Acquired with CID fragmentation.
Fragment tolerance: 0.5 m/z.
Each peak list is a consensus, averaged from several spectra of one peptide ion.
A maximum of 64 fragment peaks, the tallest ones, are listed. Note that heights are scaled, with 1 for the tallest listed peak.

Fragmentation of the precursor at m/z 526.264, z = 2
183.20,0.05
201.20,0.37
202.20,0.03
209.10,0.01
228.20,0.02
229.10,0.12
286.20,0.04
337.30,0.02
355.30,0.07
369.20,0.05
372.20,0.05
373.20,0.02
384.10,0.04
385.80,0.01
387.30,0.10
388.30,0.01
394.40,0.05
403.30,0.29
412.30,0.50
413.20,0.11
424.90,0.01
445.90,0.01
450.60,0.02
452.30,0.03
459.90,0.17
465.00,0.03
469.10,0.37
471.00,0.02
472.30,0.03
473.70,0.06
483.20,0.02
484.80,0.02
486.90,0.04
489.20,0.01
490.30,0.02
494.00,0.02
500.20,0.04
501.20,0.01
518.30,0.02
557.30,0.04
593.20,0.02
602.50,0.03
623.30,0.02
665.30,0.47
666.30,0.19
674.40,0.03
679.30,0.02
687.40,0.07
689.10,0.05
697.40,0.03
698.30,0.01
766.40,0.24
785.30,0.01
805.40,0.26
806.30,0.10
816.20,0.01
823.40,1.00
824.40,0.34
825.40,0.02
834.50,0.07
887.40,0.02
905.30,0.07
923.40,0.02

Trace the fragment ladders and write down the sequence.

The precursor at m/z 526.264 with charge 2+ has a neutral mass of 1050.513 Da.

y ions read from the C-terminal end; the starting point is water plus a proton (19.018):
y ion 355.30: +336.28 = a gap that this step does not resolve
y ion 518.30: +163.00 = Y
y ion 665.30: +147.00 = F
y ion 766.40: +101.10 = T
y ion 823.40: +57.00 = G
Remaining mass between the last y ion and MH+: 228.12 = a gap (could be D + L/I, or E + V, or M + P, or N + N, in either order)

b-ion ladder, read starting at the N-terminus, from a single proton (1.007):
b2 229.10: +228.09 = a gap (could be D + L/I, or E + V, or M + P, or N + N, in either order)
b3 286.20: +57.10 = G
b4 387.30: +101.10 = T
b6 697.40: +310.10 = a gap (could be F + Y, or M(+15.99) + Y, in either order)
b7 834.50: +137.10 = H
b8 905.30: +70.80 = A
The gap from the last b ion to the whole peptide (MH+, less water) is 128.21, which corresponds to K/Q

Result: <gap 228.09>GTFYHA(K/Q), incomplete where a mass is shown.

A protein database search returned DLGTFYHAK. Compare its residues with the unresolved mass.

228.09: DL, 228.111 by calculation
Calculated mass 1050.513 Da; observed 1050.513 Da.

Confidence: 99%
Identified fragments:
ion	m/z
y3	355.30
y4	518.30
y5	665.30
y6	766.40
y7	823.40
y7++	412.30
y8++	469.10
b2	229.10
b3	286.20
b4	387.30
b6	697.40
b7	834.50
b8	905.30
y7-H2O	805.40
y7-H2O++	403.30
y8-H2O++	459.90
b4-H2O	369.20
b8-H2O	887.40
a2	201.20
b4 M+1	388.30
y5 M+1	666.30
b6 M+1	698.30
y7-H2O M+1	806.30
y7 M+1	824.40